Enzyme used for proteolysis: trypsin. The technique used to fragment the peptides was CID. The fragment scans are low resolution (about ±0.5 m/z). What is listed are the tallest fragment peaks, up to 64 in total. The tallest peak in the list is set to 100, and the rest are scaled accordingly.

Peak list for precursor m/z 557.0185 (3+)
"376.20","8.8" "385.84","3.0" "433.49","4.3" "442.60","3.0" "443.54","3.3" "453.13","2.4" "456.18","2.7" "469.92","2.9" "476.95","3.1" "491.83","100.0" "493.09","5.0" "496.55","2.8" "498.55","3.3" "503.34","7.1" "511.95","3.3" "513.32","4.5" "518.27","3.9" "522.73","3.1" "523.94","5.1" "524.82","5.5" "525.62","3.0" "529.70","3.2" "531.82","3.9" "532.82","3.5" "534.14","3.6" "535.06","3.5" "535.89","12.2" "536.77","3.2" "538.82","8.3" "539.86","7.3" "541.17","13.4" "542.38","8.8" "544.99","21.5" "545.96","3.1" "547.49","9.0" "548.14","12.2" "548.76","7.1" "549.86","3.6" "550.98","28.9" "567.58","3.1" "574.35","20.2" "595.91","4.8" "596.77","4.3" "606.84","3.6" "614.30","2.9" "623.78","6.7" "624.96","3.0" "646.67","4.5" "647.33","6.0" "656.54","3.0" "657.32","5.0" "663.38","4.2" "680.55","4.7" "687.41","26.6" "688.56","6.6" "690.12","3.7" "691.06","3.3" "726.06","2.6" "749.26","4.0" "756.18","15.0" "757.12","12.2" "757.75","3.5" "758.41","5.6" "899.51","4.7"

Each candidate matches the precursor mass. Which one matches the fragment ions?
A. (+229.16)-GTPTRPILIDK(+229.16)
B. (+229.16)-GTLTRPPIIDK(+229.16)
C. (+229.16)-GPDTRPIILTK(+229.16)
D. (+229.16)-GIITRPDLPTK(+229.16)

D fits best.

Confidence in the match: 0.95
Fragment matches: 376.20 [y_1] | 574.35 [y_3] | 687.41 [y_4] | 899.51 [y_6] | 513.32 [b_3] | 614.30 [b_4] | 491.83 [b_7++] | 548.14 [b_8++] | 550.98 [prec-H2O+++] | 688.56 [y_4 isotope]